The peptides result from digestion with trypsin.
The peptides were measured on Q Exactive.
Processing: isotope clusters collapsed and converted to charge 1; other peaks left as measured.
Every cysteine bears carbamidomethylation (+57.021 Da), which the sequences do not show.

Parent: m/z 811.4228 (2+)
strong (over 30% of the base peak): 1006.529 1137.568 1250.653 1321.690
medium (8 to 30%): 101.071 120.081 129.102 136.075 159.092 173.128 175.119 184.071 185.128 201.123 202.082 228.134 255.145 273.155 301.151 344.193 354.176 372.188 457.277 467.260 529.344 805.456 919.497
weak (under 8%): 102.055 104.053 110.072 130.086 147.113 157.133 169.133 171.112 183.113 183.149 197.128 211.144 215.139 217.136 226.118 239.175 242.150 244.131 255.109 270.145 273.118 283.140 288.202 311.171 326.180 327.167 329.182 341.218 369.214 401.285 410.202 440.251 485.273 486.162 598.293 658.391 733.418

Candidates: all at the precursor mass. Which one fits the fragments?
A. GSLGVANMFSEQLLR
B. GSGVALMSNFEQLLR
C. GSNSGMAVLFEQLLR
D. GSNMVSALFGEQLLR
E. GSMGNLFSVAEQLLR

Option B: GSGVALMSNFEQLLR. b and y ion matches: 7 for A, 15 for B, 6 for C, 5 for D and 5 for E.

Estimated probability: 99%
Peak annotations:
y1 175.119
y2 288.202
y3 401.285
y4 529.344
y5 658.391
y6 805.456
y7 919.497
y8 1006.529
y9 1137.568
y10 1250.653
y11 1321.690
b3 202.082
b4 301.151
b5 372.188
b6 485.273
b3-H2O 184.071
b4-H2O 283.140
b5-H2O 354.176
b6-H2O 467.260
a4 273.155
a5 344.193
a6 457.277
int(AL-CO) 157.133
int(VA) 171.112
int(AL) 185.128
int(SGV-H2O) 226.118
int(GVA) 228.134
int(QL) 242.150
int(SGV) 244.131
int(GVAL) 341.218
immonium Q 101.071
immonium E 102.055
immonium M 104.053
immonium F 120.081